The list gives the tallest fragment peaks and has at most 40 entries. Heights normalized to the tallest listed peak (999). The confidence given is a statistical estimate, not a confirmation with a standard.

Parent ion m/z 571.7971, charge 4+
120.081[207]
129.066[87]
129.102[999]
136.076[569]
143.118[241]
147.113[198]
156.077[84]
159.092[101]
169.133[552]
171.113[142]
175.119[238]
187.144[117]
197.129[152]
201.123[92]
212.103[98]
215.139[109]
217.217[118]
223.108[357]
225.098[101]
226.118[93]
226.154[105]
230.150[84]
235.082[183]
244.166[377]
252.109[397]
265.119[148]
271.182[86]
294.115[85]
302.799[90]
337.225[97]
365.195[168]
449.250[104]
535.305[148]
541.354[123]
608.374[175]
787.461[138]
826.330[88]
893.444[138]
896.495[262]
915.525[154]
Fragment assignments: 175.119 = y1 +R, 541.354 = y4 +PRI, 271.182 = y4^2, 896.495 = y7 +PEE, 171.113 = b2 +AV, 143.118 = a2
Candidate peptides:
1. AVPVSSTSHPDNPVPEEPRIR [uncertain]

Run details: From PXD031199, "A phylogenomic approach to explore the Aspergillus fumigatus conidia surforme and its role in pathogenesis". Trypsin shaving of 1e9 conidia for 5 min at 37 C, filtered, acidified, dried; nanoLC (C18, 90 min gradient) on Q Exactive HF, Top15 DDA, positive mode. Conditions of this sample: material: conidial surface peptides (trypsin shaving); medium: potato dextrose agar. Enzymatic digestion was performed using trypsin. Recorded on Q Exactive HF.